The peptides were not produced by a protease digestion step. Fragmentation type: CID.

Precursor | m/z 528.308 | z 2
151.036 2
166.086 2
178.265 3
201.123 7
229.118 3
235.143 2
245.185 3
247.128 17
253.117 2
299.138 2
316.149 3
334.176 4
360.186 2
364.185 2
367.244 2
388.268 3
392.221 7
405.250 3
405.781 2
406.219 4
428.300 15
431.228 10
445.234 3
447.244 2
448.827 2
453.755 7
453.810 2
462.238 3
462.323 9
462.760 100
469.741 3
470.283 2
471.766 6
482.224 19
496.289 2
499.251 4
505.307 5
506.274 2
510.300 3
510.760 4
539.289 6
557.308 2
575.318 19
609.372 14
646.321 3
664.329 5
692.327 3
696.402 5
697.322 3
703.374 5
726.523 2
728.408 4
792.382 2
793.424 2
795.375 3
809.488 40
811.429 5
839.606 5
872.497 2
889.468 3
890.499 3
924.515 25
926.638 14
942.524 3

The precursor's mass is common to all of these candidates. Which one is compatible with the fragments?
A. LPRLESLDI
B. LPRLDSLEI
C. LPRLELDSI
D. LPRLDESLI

(A)

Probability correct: 95%
Matched peaks:
int(SL) 201.123
y2-H2O 229.118
y2 247.128
int(SLD) 316.149
b3 367.244
b7++ 405.250
y4 447.244
b8-H2O++ 453.755
b4-H2O 462.323
b8++ 462.760
y8++ 471.766
int(PRLE) 496.289
b5 609.372
b6 696.402
b7 809.488
b8 924.515
y8 942.524